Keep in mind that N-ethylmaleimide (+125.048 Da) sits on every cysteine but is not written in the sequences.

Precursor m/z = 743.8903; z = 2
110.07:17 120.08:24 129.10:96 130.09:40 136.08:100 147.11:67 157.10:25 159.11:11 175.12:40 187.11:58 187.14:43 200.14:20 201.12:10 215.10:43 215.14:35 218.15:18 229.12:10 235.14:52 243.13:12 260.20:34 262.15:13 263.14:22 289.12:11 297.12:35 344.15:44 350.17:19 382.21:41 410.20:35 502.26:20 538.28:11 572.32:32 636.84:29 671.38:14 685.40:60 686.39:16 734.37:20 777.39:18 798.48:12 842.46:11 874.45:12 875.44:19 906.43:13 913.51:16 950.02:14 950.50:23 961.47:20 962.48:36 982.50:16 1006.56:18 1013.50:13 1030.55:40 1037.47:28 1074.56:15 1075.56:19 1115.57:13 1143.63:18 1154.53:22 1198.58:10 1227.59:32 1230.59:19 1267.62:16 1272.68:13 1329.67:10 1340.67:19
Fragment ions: 147.11 [y1], 260.20 [y2], 1030.55 [y8], 1143.63 [y9], 572.32 [y9 2+], 1272.68 [y10], 636.84 [y10 2+], 215.10 [b2], 344.15 [b3], 1227.59 [b10], 1340.67 [b11], 129.10 [y1-H2O], 130.09 [y1-NH3], 187.11 [a2]
Peptide call: DVEINELREELK - firm, 99%
Bond coverage: 5 of 11
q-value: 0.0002
Precursor neutral mass: 1485.766 Da
Residues the ladder does not order: D1-V2, N5-E10
Likely interfering peptide: SVYVMEFQPTER (2+, m/z 743.35): 175.12 [y1], 350.17 [b3], 502.26 [y4], 777.39 [y6], 906.43 [y7], 1037.47 [y8]

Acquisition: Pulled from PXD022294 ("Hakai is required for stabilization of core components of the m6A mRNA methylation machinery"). The sample comes from Drosophila melanogaster. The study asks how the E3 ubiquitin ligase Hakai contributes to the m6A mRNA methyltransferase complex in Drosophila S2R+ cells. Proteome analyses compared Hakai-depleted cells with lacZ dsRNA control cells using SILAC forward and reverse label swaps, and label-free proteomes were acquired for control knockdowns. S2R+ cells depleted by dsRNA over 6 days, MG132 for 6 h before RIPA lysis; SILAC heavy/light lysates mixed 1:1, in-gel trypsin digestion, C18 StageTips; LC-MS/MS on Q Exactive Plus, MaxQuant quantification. The proteins had been digested by trypsin. The mass spectrometer used was Q Exactive Plus, with HCD as the fragmentation method.